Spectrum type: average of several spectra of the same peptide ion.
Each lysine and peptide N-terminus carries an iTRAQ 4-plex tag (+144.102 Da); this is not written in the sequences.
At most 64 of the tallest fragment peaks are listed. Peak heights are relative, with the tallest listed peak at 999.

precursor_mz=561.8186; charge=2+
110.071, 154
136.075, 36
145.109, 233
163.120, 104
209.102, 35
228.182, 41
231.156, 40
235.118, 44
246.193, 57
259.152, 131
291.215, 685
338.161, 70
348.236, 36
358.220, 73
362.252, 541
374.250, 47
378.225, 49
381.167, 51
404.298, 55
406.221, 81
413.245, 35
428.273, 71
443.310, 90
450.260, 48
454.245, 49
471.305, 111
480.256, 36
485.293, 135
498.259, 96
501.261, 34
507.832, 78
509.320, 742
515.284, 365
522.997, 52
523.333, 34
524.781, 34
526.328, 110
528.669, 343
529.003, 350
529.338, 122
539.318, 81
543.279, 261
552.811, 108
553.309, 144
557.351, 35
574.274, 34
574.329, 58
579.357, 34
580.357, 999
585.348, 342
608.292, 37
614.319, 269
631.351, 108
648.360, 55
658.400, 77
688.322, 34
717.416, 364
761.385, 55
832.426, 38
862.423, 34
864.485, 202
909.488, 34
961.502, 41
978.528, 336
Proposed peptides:
1. NFHAFAK	confident, 99%
Calculated mass: 1121.6225 Da; Intensity explained: 59%; Backbone bonds with an ion: 6 of 6
Assignments:
291.22,y1
362.25,y2
509.32,y3
580.36,y4
717.42,y5
864.49,y6
259.15,b1
406.22,b2
543.28,b3
614.32,b4
761.39,b5
832.43,b6
231.16,a1
378.23,a2
515.28,a3
552.81,parent-H2O++
553.31,parent-NH3++
209.10,internal-HA
110.07,immonium H
145.11,whole tag

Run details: The analysed material came from Plasmodium falciparum. MS2 fragmentation method: HCD.